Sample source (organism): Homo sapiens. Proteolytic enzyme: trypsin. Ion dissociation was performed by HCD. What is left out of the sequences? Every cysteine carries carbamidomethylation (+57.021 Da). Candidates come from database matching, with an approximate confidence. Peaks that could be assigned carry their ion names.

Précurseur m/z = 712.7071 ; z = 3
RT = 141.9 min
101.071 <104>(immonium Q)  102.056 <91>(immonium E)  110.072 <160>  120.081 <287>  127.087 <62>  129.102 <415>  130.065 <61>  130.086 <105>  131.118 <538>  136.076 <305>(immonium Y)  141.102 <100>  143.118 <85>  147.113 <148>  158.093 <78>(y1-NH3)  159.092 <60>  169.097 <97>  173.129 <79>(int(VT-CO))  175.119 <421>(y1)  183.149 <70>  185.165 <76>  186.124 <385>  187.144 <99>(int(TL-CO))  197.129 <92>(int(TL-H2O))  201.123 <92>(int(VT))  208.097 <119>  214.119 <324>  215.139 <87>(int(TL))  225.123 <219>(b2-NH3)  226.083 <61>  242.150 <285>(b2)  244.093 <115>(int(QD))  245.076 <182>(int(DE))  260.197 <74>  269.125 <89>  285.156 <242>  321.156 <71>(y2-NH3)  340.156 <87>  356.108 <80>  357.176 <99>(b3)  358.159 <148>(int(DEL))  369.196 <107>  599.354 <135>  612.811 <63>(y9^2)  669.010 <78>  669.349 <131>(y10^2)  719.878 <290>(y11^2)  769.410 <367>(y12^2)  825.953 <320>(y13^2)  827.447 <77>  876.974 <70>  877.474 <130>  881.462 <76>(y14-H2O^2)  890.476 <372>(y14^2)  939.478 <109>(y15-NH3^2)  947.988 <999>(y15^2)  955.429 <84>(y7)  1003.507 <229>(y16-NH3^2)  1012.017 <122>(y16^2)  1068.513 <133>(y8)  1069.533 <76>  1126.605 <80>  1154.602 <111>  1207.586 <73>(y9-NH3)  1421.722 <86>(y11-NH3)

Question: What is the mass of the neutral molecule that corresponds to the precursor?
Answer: Applying (m/z − 1.00728) × 3 yields 2135.099 Da.

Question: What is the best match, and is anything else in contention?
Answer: LQDELVTLRLECTNLYR
Probability correct: 0.99